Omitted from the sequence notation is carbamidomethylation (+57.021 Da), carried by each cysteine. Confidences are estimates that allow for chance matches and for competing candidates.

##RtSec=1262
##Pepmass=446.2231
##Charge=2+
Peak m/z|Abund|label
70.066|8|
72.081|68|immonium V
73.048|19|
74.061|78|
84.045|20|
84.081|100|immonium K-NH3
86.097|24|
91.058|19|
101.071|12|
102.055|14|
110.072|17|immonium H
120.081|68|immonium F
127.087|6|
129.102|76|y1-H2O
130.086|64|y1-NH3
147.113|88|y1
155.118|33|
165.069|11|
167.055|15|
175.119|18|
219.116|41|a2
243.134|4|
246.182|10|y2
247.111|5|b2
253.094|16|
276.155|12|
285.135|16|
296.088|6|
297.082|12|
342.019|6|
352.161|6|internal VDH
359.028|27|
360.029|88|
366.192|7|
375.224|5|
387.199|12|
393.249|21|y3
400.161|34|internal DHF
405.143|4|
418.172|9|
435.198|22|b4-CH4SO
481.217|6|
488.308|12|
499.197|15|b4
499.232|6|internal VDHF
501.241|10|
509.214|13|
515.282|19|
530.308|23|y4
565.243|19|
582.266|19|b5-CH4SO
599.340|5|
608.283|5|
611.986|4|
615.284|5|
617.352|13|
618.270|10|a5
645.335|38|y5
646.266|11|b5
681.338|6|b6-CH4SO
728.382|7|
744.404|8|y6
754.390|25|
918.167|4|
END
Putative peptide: M(ox)VDHFVK (99%)
Monoisotopic mass: 890.4320 Da | Intensity explained: 54% | Measured neutral mass: 890.432 Da
Another precursor seems to contribute: M(ox)QELVEK (2+), giving 276.155 -> y2, 375.224 -> y3, 405.143 -> b3, 488.308 -> y4, 617.352 -> y5

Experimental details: The biological source of the sample is Schistosoma mansoni. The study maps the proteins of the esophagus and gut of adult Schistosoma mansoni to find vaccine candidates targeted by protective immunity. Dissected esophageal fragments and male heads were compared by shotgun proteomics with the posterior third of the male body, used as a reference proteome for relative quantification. The sample: material: esophageal fragment; time: adult, 45 days after mouse infection. Proteins were subjected to digestion with trypsin.